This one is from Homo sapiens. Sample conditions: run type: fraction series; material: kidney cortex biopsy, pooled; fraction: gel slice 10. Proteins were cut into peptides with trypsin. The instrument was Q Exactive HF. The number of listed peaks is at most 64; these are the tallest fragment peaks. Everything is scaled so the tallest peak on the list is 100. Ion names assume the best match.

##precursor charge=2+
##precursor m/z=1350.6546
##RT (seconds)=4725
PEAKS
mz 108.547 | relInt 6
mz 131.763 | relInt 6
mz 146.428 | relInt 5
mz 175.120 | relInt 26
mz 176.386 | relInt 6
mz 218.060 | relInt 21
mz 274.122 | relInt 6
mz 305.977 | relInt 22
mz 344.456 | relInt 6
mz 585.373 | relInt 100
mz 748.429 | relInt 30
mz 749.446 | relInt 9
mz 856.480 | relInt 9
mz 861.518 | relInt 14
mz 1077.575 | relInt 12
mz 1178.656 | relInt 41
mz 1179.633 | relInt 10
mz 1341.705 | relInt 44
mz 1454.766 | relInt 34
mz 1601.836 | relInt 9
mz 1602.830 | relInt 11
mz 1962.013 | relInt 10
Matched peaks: y1 +R (175.120) | y5 (585.373) | y6 +Y (748.429) | y7 +L (861.518) | y9 +SE (1077.575) | y10 +T (1178.656) | y11 +Y (1341.705) | y12 +L (1454.766) | y13 +F (1601.836) | y16 +SC(cam)L (1962.013) | b2 +GC(cam) (218.060) | internal C(cam)L (274.122) | y13 isotope (1602.830)
Candidates:
1) GC(cam)LSSSFSC(cam)LFLYTSELYPTVIR	firm
Modifications: carbamidomethylation on C2 and carbamidomethylation on C9
Theoretical neutral mass: 2699.2975 Da
Share of listed intensity explained: 82%
Protein: Organic anion transporter 3 (SLC22A8, Q8TCC7)
Species: Homo sapiens
Precursor neutral mass: 2699.295 Da